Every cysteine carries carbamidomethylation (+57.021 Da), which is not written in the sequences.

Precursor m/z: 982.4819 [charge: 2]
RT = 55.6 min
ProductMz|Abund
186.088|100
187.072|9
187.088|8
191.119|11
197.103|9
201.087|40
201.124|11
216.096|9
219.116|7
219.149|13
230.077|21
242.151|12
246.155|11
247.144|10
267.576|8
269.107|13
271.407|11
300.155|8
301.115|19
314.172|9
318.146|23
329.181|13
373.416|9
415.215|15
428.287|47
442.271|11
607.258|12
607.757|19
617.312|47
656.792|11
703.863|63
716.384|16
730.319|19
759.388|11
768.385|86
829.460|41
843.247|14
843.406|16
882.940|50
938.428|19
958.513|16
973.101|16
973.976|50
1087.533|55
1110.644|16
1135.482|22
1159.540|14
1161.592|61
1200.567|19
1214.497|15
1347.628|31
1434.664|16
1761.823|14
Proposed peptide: AELDEYREELVSHFAR
Estimated confidence: very strong
Modified residues: none
Error: +2.9 ppm
Matched intensity: 42%
Bond coverage: 11 of 15
Observed mass: 1962.949 Da
Order not fixed by the main ion series: A1-E2, Y6-R7, H13-F14, A15-R16
Identified fragments: b2+ at 201.087 | y2+ at 246.155 | b3+ at 314.172 | y5+ at 617.312 | y11++ at 703.863 | y6+ at 716.384 | y12-H2O++ at 759.388 | y12++ at 768.385 | y7+ at 829.460 | y8+ at 958.513 | precursor-NH3++ at 973.976 | y9+ at 1087.533 | b9+ at 1135.482 | b11+ at 1347.628 | b12+ at 1434.664

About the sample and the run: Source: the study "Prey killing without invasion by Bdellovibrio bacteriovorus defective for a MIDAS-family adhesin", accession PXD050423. Proteomics of empty E. coli prey bdelloplasts left after predation by a Bdellovibrio bacteriovorus mutant lacking the MIDAS adhesin gene bd0875. The aim was to show that predator proteins secreted during failed invasion remain in the dead prey. A single enriched sample was analysed. Conditions of this sample: organism: Escherichia coli prey with Bdellovibrio bacteriovorus predator; strain: B. bacteriovorus HD100 Δbd0875 on E. coli S17-1; material: empty bdelloplasts enriched by Percoll gradient; genotype: predator deletion of bd0875 (MIDAS adhesin). Cleavage enzyme: trypsin. Mass spectrometer: Q Exactive. Fragmentation method: HCD.